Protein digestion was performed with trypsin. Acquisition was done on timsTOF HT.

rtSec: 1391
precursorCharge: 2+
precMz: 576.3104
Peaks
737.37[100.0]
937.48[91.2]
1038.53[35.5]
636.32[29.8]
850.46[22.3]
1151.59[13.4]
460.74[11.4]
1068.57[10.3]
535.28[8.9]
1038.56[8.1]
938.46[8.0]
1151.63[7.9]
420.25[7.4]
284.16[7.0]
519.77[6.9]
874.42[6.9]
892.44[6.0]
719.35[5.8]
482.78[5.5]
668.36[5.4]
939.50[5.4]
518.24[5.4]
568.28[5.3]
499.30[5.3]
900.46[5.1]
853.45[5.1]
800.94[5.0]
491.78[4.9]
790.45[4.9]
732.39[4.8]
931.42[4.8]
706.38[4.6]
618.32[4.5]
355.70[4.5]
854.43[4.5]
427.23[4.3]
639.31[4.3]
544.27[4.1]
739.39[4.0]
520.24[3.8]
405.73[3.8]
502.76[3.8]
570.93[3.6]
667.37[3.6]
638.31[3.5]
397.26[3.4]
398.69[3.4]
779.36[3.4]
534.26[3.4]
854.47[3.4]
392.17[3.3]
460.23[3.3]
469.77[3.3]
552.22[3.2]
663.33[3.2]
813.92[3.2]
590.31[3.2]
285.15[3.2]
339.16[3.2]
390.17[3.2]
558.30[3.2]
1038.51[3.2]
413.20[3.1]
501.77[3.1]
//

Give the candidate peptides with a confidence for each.
ITSITTDATTK 99%

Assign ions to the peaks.
284.16 -> b3-H2O, 420.25 -> y4, 460.23 -> y9-H2O²⁺, 518.24 -> y5-NH3, 519.77 -> y10²⁺, 535.28 -> y5, 618.32 -> y6-H2O, 636.32 -> y6, 719.35 -> y7-H2O, 732.39 -> b7, 737.37 -> y7, 850.46 -> y8, 937.48 -> y9, 1038.53 -> y10

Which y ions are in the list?
y4, y5, y6, y7, y8, y9 and y10.

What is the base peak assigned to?
The ion observed at m/z 737.37 is y7. It represents the last 7 residues (TTDATTK), charge 1+.

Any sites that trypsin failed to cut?
Missed cleavages: none.

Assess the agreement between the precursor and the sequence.
That is an error of -1.6 ppm, since the calculated m/z is 576.3113.